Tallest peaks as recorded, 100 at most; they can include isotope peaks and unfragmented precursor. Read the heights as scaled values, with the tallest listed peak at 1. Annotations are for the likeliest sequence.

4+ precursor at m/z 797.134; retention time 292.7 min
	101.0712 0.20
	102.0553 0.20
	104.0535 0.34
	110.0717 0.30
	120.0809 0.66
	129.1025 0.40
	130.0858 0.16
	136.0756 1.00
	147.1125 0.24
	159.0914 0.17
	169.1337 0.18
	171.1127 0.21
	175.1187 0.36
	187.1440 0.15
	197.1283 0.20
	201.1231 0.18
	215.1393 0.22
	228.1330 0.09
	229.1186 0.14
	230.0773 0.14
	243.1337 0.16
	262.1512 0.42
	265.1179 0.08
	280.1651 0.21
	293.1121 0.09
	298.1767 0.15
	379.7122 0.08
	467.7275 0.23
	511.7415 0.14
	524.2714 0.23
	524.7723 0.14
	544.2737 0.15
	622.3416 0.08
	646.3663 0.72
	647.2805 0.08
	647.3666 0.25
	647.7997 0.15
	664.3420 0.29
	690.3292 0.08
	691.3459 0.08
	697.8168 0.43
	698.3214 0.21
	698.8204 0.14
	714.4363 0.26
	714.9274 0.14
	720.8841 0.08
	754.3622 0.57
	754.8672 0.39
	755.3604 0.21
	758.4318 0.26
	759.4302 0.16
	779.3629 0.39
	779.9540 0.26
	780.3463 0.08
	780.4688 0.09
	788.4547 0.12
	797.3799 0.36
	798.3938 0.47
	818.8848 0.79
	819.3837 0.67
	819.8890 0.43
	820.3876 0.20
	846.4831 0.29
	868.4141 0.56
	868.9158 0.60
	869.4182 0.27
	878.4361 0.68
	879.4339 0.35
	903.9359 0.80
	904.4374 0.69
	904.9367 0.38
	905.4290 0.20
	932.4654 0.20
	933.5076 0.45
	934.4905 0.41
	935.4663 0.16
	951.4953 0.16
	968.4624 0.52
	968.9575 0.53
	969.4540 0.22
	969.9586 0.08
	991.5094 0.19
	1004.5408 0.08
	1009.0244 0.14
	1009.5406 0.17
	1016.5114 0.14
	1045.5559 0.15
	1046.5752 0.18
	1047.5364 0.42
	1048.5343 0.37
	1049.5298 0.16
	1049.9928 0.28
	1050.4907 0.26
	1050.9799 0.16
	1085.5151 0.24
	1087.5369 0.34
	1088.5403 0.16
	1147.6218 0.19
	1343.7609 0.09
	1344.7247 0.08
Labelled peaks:
mz,ion
102.0553,Imm-E
104.0535,Imm-M
136.0756,Imm-Y
171.1127,a2
175.1187,y1
262.1512,y2
511.7415,y9++
544.2737,b11++
690.3292,b13++
697.8168,y13++
698.3214,y13++ isotope
698.8204,y13++ 2nd isotope
754.3622,y14++
754.8672,y14++ isotope
818.8848,y15++
819.3837,y15++ isotope
819.8890,y15++ 2nd isotope
820.3876,y15++ 3rd isotope
868.4141,y16++
868.9158,y16++ isotope
869.4182,y16++ 2nd isotope
903.9359,y17++
904.4374,y17++ isotope
904.9367,y17++ 2nd isotope
968.4624,y18++
968.9575,y18++ isotope
969.4540,y18++ 2nd isotope
969.9586,y18++ 3rd isotope
1016.5114,b10
1049.9928,y19++
1050.4907,y19++ isotope
1085.5151,y20++
1087.5369,b11
1088.5403,b11 isotope
Matches:
#1 TPASKIASEMAYEAVELTAAEMRGTGEESR [90%]
Modifications: none
Chemical formula: C132H217N37O50S2
Monoisotopic mass: 3184.5016 Da
Taxon: Homo sapiens
Observed mass: 3184.507 Da

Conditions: Sample species: Homo sapiens. The proteins underwent trypsin digestion. Precursors were fragmented using HCD.